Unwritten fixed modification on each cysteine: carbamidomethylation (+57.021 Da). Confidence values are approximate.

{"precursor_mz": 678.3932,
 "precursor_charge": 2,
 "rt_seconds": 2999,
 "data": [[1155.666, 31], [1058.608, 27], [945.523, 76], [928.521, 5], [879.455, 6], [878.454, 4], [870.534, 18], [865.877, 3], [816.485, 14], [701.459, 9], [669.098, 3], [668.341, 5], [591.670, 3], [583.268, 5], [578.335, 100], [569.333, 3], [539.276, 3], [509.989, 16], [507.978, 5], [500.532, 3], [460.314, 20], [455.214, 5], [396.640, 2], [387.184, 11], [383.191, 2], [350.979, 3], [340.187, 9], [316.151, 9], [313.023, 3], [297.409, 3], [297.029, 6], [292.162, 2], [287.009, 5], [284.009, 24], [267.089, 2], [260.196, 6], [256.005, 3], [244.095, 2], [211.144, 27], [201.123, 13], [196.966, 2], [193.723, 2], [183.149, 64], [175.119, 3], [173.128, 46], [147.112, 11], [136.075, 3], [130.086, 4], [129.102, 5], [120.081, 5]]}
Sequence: SLPIEDQISLLK, 99%
PTMs: none
Molecular formula: C61H106N14O20
Calculated mass: 1354.7708 Da
Mass error: +0.8 ppm
Intensity explained: 76%
Protein match: Nuclear receptor subfamily 1 group I member 3 (NR1I3, Q14994)
Residues: 184-195
Precursor neutral mass: 1354.772 Da
Peak labels: 578.34 [y_10++], 945.52 [y_8], 183.15 [int. LP-CO], 173.13 [a_2], 1155.67 [y_10], 211.14 [int. LP], 1058.61 [y_9], 460.31 [y_4], 816.49 [y_7], 201.12 [b_2], 147.11 [y_1], 701.46 [y_6], 340.19 [int. PIE], 260.20 [y_2], 879.46 [b_8-NH3], 455.21 [int. PIED], 129.10 [y_1-H2O], 583.27 [int. PIEDQ], 130.09 [y_1-NH3], 878.45 [b_8-H2O], 569.33 [y_10-H2O++], 244.10 [int. DQ]

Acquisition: Sampled organism(s): Homo sapiens. Digestion protease: trypsin. Fragmentation type: HCD.